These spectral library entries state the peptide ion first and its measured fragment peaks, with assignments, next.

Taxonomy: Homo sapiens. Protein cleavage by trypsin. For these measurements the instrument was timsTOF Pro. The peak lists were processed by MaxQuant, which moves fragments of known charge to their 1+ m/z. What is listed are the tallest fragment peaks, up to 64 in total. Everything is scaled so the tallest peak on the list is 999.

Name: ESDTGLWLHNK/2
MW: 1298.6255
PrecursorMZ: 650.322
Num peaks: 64
263.160 30
270.117 32
277.114 27
330.159 46
353.156 34
358.161 38
369.178 36
398.211 217 y3
407.713 47
411.225 27
436.732 31
438.229 27
445.190 53
451.271 32
470.230 57
472.171 38 b5-H2O
484.770 87 y8^2
500.263 94
511.293 60 y4
539.242 33
541.281 41
549.281 56
550.284 91
554.290 32
565.316 33
567.238 36
585.797 49 y10^2
586.260 57
606.326 45
612.348 111
630.266 37
641.308 33 parent-H2O^2
687.315 32
697.373 110 y5
698.382 119
705.377 49
723.362 81
740.407 50
741.407 121
743.349 37
773.335 47
797.402 29
810.461 80 y6
814.424 288
845.420 30
854.490 107
862.415 68
868.491 33
883.462 27
968.533 78 y8
969.516 115
971.532 41
997.509 91
1002.502 31
1072.541 39
1073.531 60
1080.546 48
1098.567 294
1116.561 35
1153.573 29 y10-NH3
1258.616 32
1264.613 47
1283.612 71
1299.660 999
How sure: 0.99

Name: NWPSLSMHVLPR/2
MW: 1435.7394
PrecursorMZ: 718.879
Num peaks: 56
213.159 11 internal VL
239.076 17
258.144 11
273.132 114 a2
284.103 11 b2-NH3
284.228 10
301.126 35 b2
342.193 12
357.131 10
374.236 19
385.253 89 y3
397.248 13
411.205 11
468.192 10 b4-NH3
484.324 43 y4
511.285 15 y9-H2O^2
517.771 10
525.285 12
574.317 11
606.210 11
607.313 28
621.388 70 y5
627.288 10
637.315 25
654.317 15
689.364 17
706.441 11
712.366 11
720.848 19
720.892 44
752.372 43
752.419 54 y6
754.376 13
768.395 14
805.390 13
839.459 208 y7
855.464 10
865.478 12
872.477 12
946.463 12
952.536 29 y8
953.522 13
954.545 16
1007.574 12
1039.577 55 y9
1042.592 23
1119.613 22 y10-NH3
1119.631 28
1129.625 17
1136.626 999 y10
1139.630 23
1305.669 25 y11-NH3
1322.697 75 y11
1333.702 23
1402.701 22
1436.746 81 parent
How sure: 0.99

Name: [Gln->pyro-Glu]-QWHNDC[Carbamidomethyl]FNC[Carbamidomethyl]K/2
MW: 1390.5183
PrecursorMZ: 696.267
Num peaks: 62
283.177 12
299.118 20
307.141 20 y2
339.200 13
346.120 12
398.198 12
403.191 19
407.182 27 a3
421.187 24 y3
435.125 12
435.175 83 b3
455.224 13
492.747 12
504.239 13
526.276 11
537.170 11
539.201 11 y8-NH3^2
549.230 16 b4
559.326 15
560.177 10
569.255 16
581.769 23
604.295 14
606.253 14
615.787 17
623.730 14
634.199 14
642.753 23
664.247 57 b5
679.254 25
686.225 14
686.797 16
693.326 20
693.677 33
698.006 13
728.288 48 y5
762.326 17
794.342 11
810.889 11
824.276 77 b6
825.185 11
831.431 12
843.317 25 y6
849.449 16
880.344 16
917.459 13
939.349 14 y7-H2O
940.314 13 y7-NH3
957.355 30 y7
958.364 90
988.369 10
1007.471 16
1061.453 17
1085.407 14 b8
1086.376 15
1094.423 80 y8
1111.016 11
1169.440 12
1241.527 10
1245.433 13 b9
1374.502 157
1391.530 999 parent
How sure: 0.99